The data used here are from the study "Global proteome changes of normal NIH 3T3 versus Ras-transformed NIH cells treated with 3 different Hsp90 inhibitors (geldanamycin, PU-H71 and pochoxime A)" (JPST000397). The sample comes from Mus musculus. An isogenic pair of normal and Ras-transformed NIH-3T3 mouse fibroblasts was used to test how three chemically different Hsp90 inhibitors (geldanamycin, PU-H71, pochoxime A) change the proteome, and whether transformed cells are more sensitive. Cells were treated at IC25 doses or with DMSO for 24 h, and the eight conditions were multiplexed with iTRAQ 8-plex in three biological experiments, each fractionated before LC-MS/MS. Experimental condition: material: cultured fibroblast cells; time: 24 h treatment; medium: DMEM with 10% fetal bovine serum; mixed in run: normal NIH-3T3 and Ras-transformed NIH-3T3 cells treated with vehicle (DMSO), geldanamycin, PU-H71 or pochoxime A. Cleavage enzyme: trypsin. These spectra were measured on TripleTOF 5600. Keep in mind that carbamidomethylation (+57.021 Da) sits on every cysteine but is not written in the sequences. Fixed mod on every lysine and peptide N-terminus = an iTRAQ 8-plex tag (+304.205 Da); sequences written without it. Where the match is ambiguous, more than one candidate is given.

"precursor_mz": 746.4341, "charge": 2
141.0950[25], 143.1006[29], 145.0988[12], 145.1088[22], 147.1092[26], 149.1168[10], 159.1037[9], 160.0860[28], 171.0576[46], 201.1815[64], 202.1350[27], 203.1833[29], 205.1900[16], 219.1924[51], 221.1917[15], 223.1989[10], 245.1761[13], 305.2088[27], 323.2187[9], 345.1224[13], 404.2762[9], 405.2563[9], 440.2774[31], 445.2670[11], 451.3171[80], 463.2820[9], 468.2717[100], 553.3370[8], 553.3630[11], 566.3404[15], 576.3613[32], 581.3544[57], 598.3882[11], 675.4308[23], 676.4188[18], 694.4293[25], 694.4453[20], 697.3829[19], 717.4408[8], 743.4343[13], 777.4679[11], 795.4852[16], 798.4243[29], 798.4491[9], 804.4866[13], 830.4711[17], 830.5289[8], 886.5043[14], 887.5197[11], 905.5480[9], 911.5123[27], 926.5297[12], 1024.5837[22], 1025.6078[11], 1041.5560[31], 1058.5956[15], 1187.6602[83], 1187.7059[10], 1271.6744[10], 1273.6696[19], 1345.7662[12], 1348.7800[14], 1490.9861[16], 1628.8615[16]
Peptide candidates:
* YLLTMDK, confident
Modifications: only the fixed ones
Molecular formula: C54[13C]14H114N14[15N]2O18S
Calculated monoisotopic mass: 1490.8628 Da
Mass error: -6.1 ppm
Share of listed intensity explained: 37%
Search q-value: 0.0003
From protein: SUMO-activating enzyme subunit 2 (Uba2, Q9Z1F9)
Precursor neutral mass: 1490.854 Da
Assigned peaks: whole tag (305.2088) | a1 (440.2774) | y1 (451.3171) | b1 (468.2717) | a2 (553.3630) | y2 (566.3404) | b2 (581.3544) | b3-18 (676.4188) | b3 (694.4453) | y3 (697.3829) | b4-18 (777.4679) | b4 (795.4852) | y4 (798.4243) | y5 (911.5123) | b5 (926.5297) | y6 (1024.5837) | b6 (1041.5560)